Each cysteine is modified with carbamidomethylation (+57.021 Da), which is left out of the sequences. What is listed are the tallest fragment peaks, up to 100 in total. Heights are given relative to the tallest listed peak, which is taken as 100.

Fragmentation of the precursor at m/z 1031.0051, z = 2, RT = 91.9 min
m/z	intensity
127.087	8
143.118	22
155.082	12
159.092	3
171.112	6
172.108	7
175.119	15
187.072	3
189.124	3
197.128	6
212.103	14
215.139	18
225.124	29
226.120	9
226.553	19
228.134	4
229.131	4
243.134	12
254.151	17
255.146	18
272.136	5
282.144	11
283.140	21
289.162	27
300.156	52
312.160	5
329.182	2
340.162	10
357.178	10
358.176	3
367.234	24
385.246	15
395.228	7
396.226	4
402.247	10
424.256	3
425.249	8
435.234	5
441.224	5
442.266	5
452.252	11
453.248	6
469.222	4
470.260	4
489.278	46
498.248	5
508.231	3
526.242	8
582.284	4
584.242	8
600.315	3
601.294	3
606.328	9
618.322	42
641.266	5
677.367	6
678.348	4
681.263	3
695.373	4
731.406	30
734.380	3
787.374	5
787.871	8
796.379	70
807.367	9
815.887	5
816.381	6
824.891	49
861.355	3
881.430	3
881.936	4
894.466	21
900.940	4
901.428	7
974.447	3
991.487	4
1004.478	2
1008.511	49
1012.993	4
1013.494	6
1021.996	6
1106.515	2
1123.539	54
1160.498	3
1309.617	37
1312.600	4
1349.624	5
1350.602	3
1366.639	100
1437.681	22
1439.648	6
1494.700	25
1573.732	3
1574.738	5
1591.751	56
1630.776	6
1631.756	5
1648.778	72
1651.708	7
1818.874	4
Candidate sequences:
1) ELGIGPGAGWDNYIESINR	firm, 99%
Elemental formula: C91H137N25O30
Monoisotopic mass: 2059.9963 Da
Error: -0.3 ppm
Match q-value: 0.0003
Species: Fervidobacterium pennivorans
Observed mass: 2059.996 Da
Fragment ions:
| m/z | ion |
|---|---|
| 1366.639 | y11 |
| 1648.778 | y15 |
| 796.379 | y14++ |
| 1591.751 | y14 |
| 1123.539 | y9 |
| 300.156 | b3 |
| 1008.511 | y8 |
| 824.891 | y15++ |
| 489.278 | y4 |
| 618.322 | y5 |
| 1309.617 | y10 |
| 731.406 | y6 |
| 225.124 | b2-H2O |
| 289.162 | y2 |
| 1494.700 | y13 |
| 143.118 | internal LG-CO |
| 1437.681 | y12 |
| 283.140 | internal GPGA |
| 894.466 | y7 |
| 215.139 | a2 |
| 175.119 | y1 |
| 212.103 | internal GPG |
| 155.082 | internal GP |
| 243.134 | b2 |
| 452.252 | b5-H2O |
| 282.144 | b3-H2O |
| 402.247 | y3 |
| 226.120 | internal PGA |
| 606.328 | b7-H2O |
| 584.242 | internal PGAGWD |
| 787.871 | y14-NH3++ |
| 127.087 | internal GP-CO |
| 395.228 | b4-H2O |
| 901.428 | y17-NH3++ |
| 1021.996 | p-H2O++ |
| 677.367 | b8-H2O |
| 816.381 | y15-NH3++ |
| 171.112 | internal LG |
| 1349.624 | y11-NH3 |
| 1574.738 | y14-NH3 |
| 1631.756 | y15-NH3 |
| 272.136 | y2-NH3 |
| 815.887 | y15-H2O++ |
| 787.374 | y14-H2O++ |
| 442.266 | a5 |
| 1818.874 | y17 |
| 470.260 | b5 |
| 900.940 | y17-H2O++ |
| 469.222 | internal PGAGW |
| 1312.600 | b13-H2O |
| 991.487 | y8-NH3 |
| 695.373 | b8 |
| 228.134 | internal IN |
| 881.936 | y16++ 13C |
| 734.380 | b9-H2O |
| 159.092 | imm(W) |
| 1573.732 | y14-H2O |
| 881.430 | y16++ |
| 600.315 | y5-H2O |
| 601.294 | y5-NH3 |
| 1106.515 | y9-NH3 |

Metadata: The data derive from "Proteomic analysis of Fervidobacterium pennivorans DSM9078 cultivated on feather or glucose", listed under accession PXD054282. organism=Fervidobacterium pennivorans DSM 9078. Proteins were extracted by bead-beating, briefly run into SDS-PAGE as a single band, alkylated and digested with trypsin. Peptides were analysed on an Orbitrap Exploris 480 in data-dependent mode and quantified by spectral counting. Sample conditions: strain: DSM 9078; genome: CP003260. Protease used: trypsin. The mass spectrometer was Orbitrap Exploris 480.